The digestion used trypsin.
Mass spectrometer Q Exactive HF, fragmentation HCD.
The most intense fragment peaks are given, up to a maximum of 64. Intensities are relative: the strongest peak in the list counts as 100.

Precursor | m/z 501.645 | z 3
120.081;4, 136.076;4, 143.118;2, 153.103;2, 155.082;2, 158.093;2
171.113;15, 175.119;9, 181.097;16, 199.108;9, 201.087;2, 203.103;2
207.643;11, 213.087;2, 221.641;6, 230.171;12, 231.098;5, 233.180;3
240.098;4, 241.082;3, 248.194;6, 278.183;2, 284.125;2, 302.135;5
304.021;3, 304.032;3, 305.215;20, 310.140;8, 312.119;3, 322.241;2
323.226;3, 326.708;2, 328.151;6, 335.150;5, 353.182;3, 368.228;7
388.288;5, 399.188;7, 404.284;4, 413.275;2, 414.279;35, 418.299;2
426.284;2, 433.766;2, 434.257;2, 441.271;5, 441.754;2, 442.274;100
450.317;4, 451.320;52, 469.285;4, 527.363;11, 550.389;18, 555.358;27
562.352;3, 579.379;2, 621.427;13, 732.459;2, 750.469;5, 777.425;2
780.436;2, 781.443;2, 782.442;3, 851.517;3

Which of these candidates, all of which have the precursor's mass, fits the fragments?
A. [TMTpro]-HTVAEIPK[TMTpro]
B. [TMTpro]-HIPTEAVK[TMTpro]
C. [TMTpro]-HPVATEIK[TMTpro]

Choice B, [TMTpro]-HIPTEAVK[TMTpro]. The counts of b and y ions that match are 3 for A, 11 for B and 3 for C.

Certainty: very strong
Annotation:
AV-CO internal	143.118
AV internal	171.113
PT-H2O internal	181.097
PT internal	199.108
EA internal	201.087
TE-CO internal	203.103
TE-H2O internal	213.087
b1^2+	221.641
TE internal	231.098
b2^2+	278.183
TEA-H2O internal	284.125
TEA internal	302.135
intact tag	305.215
PTE-H2O internal	310.140
b3^2+	326.708
PTE internal	328.151
b4-H2O^2+	368.228
PTEA internal	399.188
a1	414.279
b5^2+	441.754
b1	442.274
y1	451.320
a2	527.363
y2	550.389
b2	555.358
y3	621.427
y4-H2O	732.459
y4	750.469
y5	851.517